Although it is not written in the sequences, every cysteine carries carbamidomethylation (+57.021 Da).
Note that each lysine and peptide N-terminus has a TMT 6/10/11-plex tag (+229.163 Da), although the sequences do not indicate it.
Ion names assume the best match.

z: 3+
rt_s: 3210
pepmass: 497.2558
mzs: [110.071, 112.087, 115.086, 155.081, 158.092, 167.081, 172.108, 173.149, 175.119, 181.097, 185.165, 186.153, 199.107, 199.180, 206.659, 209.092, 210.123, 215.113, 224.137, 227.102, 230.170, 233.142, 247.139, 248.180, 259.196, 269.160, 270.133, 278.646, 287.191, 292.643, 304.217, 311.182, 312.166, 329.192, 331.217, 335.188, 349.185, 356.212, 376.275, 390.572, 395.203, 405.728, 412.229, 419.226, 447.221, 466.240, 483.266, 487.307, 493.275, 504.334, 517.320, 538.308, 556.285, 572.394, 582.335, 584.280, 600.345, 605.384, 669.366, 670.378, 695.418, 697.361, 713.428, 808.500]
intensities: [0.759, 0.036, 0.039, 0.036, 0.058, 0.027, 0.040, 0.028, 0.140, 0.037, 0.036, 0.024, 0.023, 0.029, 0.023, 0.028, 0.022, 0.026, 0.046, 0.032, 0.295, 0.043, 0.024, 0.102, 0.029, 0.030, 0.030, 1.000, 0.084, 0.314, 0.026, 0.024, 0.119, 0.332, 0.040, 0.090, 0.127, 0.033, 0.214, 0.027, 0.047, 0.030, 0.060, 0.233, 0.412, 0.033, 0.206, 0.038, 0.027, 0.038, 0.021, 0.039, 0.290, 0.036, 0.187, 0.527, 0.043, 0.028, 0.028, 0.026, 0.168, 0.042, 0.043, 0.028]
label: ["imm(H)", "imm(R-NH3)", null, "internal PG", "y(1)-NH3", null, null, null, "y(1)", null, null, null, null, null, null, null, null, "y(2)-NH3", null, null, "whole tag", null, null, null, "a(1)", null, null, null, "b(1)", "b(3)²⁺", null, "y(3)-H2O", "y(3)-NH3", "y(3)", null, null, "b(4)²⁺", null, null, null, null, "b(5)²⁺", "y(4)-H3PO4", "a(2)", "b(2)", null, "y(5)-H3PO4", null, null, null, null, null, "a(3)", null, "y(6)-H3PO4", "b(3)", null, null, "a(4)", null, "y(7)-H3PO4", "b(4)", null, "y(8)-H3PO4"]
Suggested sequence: GCHLLVAT[Phospho]PGR (confident)
Molecular formula: C58[13C]4H106N18[15N]O19PS; Calculated mass: 1488.7475 Da; Error: -1.3 ppm; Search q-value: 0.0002; Residues the ladder does not order: V6-T8, P9-G10

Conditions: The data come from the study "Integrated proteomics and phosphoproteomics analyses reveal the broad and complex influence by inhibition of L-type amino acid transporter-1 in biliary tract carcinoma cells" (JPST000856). The sample under study is from Homo sapiens. Experimental condition: strain: HuCCT1; material: biliary tract cancer cells; extract: IMAC phosphopeptide enrichment. Protease: trypsin. Acquisition instrument: Q Exactive.